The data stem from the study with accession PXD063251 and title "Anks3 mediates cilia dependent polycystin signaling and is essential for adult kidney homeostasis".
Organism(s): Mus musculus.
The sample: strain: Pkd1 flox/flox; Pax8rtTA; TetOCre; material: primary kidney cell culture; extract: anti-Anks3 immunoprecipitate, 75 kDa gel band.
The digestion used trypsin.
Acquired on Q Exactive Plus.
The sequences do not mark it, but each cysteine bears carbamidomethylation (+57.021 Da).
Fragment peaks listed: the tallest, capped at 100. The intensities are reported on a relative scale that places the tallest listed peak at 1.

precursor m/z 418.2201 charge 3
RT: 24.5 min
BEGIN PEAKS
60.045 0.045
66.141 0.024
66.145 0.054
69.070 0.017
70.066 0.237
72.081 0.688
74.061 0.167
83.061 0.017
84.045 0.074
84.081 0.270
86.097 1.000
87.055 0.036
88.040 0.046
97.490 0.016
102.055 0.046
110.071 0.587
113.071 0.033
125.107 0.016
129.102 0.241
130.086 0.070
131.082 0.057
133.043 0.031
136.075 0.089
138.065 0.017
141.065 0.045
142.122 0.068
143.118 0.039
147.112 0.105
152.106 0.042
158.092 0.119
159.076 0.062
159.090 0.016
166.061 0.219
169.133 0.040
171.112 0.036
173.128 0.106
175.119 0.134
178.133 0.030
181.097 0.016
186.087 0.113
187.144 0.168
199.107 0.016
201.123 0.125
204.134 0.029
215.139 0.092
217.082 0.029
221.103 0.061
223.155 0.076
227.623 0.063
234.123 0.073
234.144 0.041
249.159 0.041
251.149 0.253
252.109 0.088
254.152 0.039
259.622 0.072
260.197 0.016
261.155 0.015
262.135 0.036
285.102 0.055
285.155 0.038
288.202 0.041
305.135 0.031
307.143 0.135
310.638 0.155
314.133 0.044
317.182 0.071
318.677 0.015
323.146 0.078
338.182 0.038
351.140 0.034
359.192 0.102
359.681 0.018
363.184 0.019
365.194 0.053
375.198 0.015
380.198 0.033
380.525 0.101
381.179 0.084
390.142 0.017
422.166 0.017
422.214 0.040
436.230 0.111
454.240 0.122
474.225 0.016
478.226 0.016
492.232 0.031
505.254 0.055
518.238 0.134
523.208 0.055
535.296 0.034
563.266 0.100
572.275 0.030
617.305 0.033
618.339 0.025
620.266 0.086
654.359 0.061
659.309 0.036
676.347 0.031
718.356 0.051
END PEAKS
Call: IHNAVTVHM(ox)SK, probability 99%
Formula: C53H89N17O16S; Theoretical neutral mass: 1251.6394 Da; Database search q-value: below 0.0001; Protein match: Protein PALS1 (Pals1, Q9JLB2); Residues: 165-175; Taxon: Mus musculus; Stretches of unproven order: none
Peak assignments:
60.045  imm. S
72.081  imm. V
74.061  y1²⁺
84.081  imm. K-NH3
86.097  imm. L/I
87.055  imm. N
110.071  imm. H
129.102  y1-H2O
130.086  y1-NH3
143.118  int. AV-CO
147.112  y1
158.092  int. NA-CO
171.112  int. AV
173.128  int. VT-CO
186.087  int. NA
201.123  int. VT
223.155  a2
227.623  y4-CH4SO²⁺
234.144  y2
251.149  b2
252.109  int. HN
259.622  y4²⁺
285.102  int. HM(ox)
285.155  int. NAV
317.182  y3-CH4SO
318.677  b6²⁺
323.146  int. HNA
338.182  int. TVH
359.681  y6²⁺
365.194  b3
380.525  y10³⁺
381.179  y3
422.214  int. HNAV
436.230  b4
454.240  y4-CH4SO
518.238  y4
535.296  b5
617.305  y5
618.339  b6-H2O
654.359  y6-CH4SO
718.356  y6